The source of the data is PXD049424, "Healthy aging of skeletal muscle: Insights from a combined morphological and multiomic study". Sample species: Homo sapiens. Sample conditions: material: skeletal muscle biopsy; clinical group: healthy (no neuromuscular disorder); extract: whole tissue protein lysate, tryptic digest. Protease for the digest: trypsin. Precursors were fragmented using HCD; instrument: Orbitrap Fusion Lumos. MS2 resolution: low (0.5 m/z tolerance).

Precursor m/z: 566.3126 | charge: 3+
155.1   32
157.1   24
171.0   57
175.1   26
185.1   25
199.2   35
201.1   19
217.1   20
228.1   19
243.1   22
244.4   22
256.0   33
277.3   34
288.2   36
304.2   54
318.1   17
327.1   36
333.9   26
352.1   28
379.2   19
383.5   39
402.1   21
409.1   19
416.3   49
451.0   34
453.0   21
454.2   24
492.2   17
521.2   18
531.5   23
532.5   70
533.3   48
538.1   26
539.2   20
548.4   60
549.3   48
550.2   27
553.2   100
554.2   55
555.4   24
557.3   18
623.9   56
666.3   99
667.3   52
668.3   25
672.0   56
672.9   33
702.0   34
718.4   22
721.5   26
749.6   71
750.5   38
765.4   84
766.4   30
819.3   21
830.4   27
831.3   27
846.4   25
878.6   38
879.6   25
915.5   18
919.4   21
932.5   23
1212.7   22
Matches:
* TPGVMDAFLVLHQLR, 0.99
PTMs: none | Chemical formula: C77H125N21O20S | Precursor error: +1.7 ppm | Intensity explained: 42% | Bonds covered: 10 of 14 | Protein's organism: Homo sapiens | Neutral mass: 1695.916 Da | Residues the ladder does not order: T1-P2, M5-F8
Assigned peaks:
- y1-H2O+, 157.1
- a2+, 171.0
- y1+, 175.1
- b2+, 199.2
- a3+, 228.1
- b3+, 256.0
- y4++, 277.3
- y2+, 288.2
- y5++, 333.9
- y6++, 383.5
- y3+, 416.3
- y4+, 553.2
- y5+, 666.3
- y5+ 13C, 667.3
- y11++, 672.0
- y12++, 721.5
- y6+, 765.4
- y6+ 13C, 766.4
- b8+, 819.3
- y7+, 878.6
- y7+ 13C, 879.6
- b9+, 932.5